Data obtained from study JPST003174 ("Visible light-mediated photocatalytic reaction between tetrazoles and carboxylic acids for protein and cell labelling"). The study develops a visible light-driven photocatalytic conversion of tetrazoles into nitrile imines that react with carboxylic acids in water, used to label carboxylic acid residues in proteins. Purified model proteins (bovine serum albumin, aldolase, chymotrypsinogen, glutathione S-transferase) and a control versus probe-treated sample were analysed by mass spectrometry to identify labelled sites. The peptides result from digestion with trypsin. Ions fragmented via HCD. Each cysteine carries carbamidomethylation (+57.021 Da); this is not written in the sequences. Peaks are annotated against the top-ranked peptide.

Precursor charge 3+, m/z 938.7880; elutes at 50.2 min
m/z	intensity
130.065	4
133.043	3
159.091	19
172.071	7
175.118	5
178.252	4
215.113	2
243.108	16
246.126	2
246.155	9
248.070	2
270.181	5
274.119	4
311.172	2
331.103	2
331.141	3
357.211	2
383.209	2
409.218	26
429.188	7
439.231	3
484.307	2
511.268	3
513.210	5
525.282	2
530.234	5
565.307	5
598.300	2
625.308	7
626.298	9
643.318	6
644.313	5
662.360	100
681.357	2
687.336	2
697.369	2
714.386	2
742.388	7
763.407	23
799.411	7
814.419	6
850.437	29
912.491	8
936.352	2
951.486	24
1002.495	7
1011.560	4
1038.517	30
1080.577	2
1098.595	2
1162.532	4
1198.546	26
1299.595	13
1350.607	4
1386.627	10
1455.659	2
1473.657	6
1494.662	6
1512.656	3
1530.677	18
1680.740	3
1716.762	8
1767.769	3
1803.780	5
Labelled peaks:
m/z 175.118: y1
m/z 246.155: y2
m/z 409.218: y3
m/z 565.307: y5
m/z 662.360: y6
m/z 763.407: y7
m/z 850.437: y8
m/z 951.486: y9
m/z 1038.517: y10
m/z 1198.546: y11
m/z 1299.595: y12
m/z 1386.627: y13
m/z 1473.657: y14
m/z 1530.677: y15
m/z 1716.762: y16
m/z 1803.780: y17
m/z 172.071: b2
m/z 243.108: b3
m/z 429.188: b4
m/z 530.234: b5
m/z 643.318: b6
m/z 742.388: b7
m/z 799.411: b8
m/z 912.491: b9
m/z 1011.560: b10
m/z 1098.595: b11
m/z 1455.659: y14-H2O
m/z 1512.656: y15-H2O
m/z 513.210: b5-NH3
m/z 625.308: b6-H2O
m/z 1080.577: b11-H2O
m/z 215.113: a3
m/z 714.386: a7
m/z 248.070: int CS
m/z 270.181: int LVG
m/z 274.119: int SW
m/z 331.141: int SWG
m/z 357.211: int GIVS
m/z 133.043: immonium C(cam)
m/z 159.091: immonium W
Top hit: NGAWTLVGIVSWGSSTCSTSTPGVYAR
Assignment confidence: 99%
Calculated mass: 2813.3443 Da; Mass error: -0.7 ppm; Matched intensity: 85%; Bonds covered: 24 of 26; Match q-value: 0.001; Stretches of unproven order: N1-G2, G23-V24